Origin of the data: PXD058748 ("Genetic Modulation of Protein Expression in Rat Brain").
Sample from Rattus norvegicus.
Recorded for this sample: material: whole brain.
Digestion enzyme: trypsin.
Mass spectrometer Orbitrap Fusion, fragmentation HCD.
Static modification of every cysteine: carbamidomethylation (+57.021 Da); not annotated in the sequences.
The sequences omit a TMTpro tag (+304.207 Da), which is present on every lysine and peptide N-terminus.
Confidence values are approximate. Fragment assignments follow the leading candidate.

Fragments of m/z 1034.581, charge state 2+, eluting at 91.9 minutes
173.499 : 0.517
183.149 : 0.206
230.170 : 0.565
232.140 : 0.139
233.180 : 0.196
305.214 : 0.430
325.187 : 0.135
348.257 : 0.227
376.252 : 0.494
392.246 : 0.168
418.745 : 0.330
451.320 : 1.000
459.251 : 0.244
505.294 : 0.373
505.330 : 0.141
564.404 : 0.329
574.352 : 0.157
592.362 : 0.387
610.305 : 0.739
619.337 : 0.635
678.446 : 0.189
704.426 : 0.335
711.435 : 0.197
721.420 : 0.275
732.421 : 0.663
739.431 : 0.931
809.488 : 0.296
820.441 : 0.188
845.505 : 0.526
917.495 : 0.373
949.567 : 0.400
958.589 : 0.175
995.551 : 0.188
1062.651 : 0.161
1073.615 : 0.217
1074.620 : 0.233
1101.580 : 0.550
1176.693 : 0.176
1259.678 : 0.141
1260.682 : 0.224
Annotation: 305.214 [whole tag], 348.257 [a1], 376.252 [b1], 451.320 [y1], 505.294 [b2], 564.404 [y2], 619.337 [b3], 678.446 [y3], 704.426 [a4], 732.421 [b4], 809.488 [y4], 845.505 [b5], 958.589 [b6], 995.551 [y6], 1073.615 [b7], 1074.620 [b7 isotope], 1259.678 [b9]
Assignment: AENLLLDADMNIK
Estimated confidence: very strong, 99%
Next best: none in contention
PTMs: only the fixed ones
Monoisotopic mass: 2067.1531 Da
Share of listed intensity explained: 47%
Backbone bonds with an ion: 11 of 12
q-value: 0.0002
Residues whose order the peaks leave open: A8-D9
Probably mixed in: SLSFPILNPALSQSNQPSPPLPGSHGR [z=3] - 232.140 [y2], 505.330 [b2], 592.362 [b3], 610.305 [y6], 739.431 [b4], 820.441 [y8], 917.495 [y9], 949.567 [b6], 1062.651 [b7], 1101.580 [y11], 1176.693 [b8]